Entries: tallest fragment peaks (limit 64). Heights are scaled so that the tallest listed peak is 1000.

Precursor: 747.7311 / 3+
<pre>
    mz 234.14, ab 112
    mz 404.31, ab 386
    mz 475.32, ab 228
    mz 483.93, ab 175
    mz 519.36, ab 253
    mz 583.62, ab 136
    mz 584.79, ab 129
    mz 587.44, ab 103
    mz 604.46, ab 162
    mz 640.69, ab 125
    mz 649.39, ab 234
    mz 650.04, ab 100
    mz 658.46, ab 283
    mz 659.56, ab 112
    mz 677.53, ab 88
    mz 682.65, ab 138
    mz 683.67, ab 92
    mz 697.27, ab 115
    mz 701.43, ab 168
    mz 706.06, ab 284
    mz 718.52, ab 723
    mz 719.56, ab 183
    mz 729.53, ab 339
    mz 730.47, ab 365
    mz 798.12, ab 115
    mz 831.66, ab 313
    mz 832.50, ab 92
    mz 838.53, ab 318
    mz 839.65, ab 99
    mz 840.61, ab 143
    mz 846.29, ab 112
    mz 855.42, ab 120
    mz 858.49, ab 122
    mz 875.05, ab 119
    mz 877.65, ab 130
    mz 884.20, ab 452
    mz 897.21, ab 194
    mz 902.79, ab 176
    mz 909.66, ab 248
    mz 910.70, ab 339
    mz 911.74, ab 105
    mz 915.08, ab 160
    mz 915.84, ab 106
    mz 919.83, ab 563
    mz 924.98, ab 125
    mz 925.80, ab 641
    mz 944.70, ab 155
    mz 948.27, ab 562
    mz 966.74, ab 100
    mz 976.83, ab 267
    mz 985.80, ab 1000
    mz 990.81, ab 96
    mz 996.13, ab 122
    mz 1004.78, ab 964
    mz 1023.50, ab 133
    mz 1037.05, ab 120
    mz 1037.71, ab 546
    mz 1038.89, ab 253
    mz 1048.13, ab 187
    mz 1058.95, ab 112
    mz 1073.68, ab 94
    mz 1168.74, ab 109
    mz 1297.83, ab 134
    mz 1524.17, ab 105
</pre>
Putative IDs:
* [Carbamidomethyl]-LTPEQIVAGAMELLNEAGISK [0.45]
Measured neutral mass: 2240.171 Da
What each peak is:
ion	m/z
y2	234.14
y4	404.31
y5	475.32
b10²⁺	519.36
y6-NH3	587.44
y6	604.46
b12-H2O²⁺	640.69
b12²⁺	649.39
b13-H2O²⁺	697.27
y7-NH3	701.43
b13²⁺	706.06
y7	718.52
y7 iso1	719.56
y8	831.66
y8 iso1	832.50
b7	838.53
b7 iso1	839.65
b16-H2O²⁺	875.05
b16²⁺	884.20
b8	909.66
b17-H2O²⁺	910.70
b17²⁺	919.83
y9	944.70
b18²⁺	948.27
b9	966.74
y19-H2O²⁺	976.83
y19²⁺	985.80
b19²⁺	1004.78
b10	1037.71
b10 iso1	1038.89
b20²⁺	1048.13
y10	1073.68
b11	1168.74
b12	1297.83

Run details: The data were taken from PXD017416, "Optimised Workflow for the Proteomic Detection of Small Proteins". This one is from Bacillus subtilis subsp. subtilis str. 168. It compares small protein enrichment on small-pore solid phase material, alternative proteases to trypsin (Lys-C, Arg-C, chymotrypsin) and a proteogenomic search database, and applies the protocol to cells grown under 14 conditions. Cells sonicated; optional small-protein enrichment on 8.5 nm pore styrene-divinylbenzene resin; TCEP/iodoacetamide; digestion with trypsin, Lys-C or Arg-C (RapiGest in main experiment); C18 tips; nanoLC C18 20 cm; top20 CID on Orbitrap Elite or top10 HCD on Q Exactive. The sample was digested using trypsin. Fragment ions were generated by CID. Fragment tolerance: 0.5 m/z.